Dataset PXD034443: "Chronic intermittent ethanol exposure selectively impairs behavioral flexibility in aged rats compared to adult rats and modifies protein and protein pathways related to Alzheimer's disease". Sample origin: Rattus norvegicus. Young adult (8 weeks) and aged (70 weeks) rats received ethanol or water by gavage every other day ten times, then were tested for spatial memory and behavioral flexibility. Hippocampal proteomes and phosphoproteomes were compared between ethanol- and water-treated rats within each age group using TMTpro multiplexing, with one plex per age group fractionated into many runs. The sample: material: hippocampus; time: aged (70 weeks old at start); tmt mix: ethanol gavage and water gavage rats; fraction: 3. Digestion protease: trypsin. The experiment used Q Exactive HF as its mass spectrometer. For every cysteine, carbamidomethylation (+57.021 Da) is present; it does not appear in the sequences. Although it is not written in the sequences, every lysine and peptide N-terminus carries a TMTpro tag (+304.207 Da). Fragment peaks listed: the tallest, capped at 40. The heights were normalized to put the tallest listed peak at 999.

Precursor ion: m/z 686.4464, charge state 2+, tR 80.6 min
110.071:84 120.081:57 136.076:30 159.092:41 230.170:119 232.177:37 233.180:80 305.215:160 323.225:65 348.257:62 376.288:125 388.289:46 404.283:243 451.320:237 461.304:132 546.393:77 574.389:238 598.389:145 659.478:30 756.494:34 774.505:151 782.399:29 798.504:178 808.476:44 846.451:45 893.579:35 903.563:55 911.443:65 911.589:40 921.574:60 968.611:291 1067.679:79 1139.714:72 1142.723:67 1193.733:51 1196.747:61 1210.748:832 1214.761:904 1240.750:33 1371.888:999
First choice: VGLLSFK (0.99)
Calculated mass: 1370.8783 Da | Error: -0.0 ppm | Explained intensity: 53% | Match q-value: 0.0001
Matched peaks:
- 120.081: immonium F
- 305.215: intact tag
- 376.288: a1
- 404.283: b1
- 451.320: y1
- 461.304: b2
- 546.393: a3
- 574.389: b3
- 598.389: y2
- 756.494: b5-H2O
- 774.505: b5
- 798.504: y4
- 893.579: y5-H2O
- 903.563: b6-H2O
- 911.589: y5
- 921.574: b6
- 968.611: y6
- 1371.888: prec